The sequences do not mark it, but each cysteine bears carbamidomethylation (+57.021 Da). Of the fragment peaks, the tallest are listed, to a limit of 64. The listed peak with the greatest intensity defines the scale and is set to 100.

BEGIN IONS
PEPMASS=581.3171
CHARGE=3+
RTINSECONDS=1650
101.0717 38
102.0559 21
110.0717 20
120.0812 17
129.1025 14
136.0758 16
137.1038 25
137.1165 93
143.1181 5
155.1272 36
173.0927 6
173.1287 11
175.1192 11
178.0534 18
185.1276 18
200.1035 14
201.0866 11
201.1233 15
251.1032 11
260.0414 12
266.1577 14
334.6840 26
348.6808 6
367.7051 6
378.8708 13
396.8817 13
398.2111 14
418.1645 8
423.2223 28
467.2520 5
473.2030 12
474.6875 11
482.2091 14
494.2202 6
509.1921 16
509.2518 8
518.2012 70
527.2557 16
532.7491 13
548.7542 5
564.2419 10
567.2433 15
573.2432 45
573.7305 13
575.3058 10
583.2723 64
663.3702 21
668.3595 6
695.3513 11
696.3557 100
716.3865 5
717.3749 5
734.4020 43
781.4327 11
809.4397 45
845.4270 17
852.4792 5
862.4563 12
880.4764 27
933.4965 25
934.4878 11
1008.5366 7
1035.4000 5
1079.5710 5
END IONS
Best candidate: ASR(+10)EEILAQAK(+8)ENEK(+8)
Conf.: confident, 99%
Modified residues: a heavy SILAC label on R3, a heavy SILAC label on K11 and a heavy SILAC label on K15
Elemental formula: C53[13C]18H122N14[15N]8O27
Monoisotopic mass: 1740.9216 Da
Precursor error: +4.5 ppm
From protein: Myosin-9 (MYH9, P35579)
Marked peaks: b6 (696.3557), y1-H2O (137.1165), b5 (583.2723), b7 (809.4397), y6 (734.4020), immonium Q (101.0717), y1 (155.1272), y7-NH3²⁺ (423.2223), b8 (880.4764), y8 (933.4965), y5 (663.3702), immonium E (102.0559), int LA (185.1276), y7-NH3 (845.4270), y4 (527.2557), int AQ (200.1035), y2-H2O (266.1577), y3 (398.2111), y7 (862.4563), prec-H2O³⁺ (575.3058), b9 (1008.5366), a6 (668.3595), b6²⁺ (348.6808), y6²⁺ (367.7051), b10 (1079.5710), a8 (852.4792), y8²⁺ (467.2520), y6-NH3 (717.3749), y6-H2O (716.3865)

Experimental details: Protease used: trypsin. Recorded with HCD fragmentation (instrument: Q Exactive).